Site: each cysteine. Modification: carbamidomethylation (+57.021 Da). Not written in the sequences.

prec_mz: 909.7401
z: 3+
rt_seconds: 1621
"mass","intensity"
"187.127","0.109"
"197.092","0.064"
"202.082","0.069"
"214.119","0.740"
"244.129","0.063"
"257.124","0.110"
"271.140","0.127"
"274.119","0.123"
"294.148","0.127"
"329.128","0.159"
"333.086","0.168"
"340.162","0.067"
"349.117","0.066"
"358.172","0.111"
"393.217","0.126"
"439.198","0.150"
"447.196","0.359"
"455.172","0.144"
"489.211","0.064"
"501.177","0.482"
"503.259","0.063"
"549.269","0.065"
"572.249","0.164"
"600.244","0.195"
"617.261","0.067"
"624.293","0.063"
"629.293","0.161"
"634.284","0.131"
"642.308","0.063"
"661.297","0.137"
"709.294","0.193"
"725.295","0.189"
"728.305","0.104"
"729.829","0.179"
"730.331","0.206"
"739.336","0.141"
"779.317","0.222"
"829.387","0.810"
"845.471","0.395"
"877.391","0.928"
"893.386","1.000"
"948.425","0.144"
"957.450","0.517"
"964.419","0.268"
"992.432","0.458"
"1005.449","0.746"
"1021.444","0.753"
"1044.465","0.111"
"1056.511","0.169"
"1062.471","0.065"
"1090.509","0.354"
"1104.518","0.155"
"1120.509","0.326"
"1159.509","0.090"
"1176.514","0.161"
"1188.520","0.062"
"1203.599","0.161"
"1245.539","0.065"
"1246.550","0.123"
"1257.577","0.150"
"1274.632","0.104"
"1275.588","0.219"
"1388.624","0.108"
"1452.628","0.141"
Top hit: NVGSFEKDDPSVGSGMVGAPACGDVM(ox)K
Probability correct: 98%
Theoretical neutral mass: 2726.1986 Da; Share of listed intensity explained: 63%; Protein's organism: Aliivibrio salmonicida; Stretches of unproven order: N1-V2, F5-E6, K7-D9, P10-S11, G13-M16, P20-A21, C22-D24, M26-K27
Assigned peaks: 294.148 y_2+ | 393.217 y_3+ | 725.295 y_6+ | 893.386 y_8+ | 447.196 y_8++ | 964.419 y_9+ | 1021.444 y_10+ | 1120.509 y_11+ | 1452.628 y_15+ | 214.119 b_2+ | 271.140 b_3+ | 358.172 b_4+ | 634.284 b_6+ | 992.432 b_9+ | 1176.514 b_11+ | 1275.588 b_12+ | 661.297 y_6-CH4SO+ | 829.387 y_8-CH4SO+ | 957.450 y_10-CH4SO+ | 1056.511 y_11-CH4SO+ | 1388.624 y_15-CH4SO+ | 197.092 b_2-NH3+ | 340.162 b_4-H2O+ | 617.261 b_6-NH3+ | 1257.577 b_12-H2O+ | 629.293 b_12-H2O++ | 729.829 b_15-H2O++ | 202.082 internal-GSG | 244.129 internal-KD | 329.128 internal-PAC | 333.086 internal-CGD | 501.177 internal-PACGD | 600.244 internal-PACGDV | 730.331 b_15-H2O++ iso1

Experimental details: Sample organism: Aliivibrio salmonicida LFI1238. Sample details: strain: LFI1238; medium: minimal medium with 1% beta-chitin as sole carbon source; time: mid-exponential phase. The sample was digested using trypsin. The mass spectrometer used was Q Exactive, with HCD as the fragmentation method.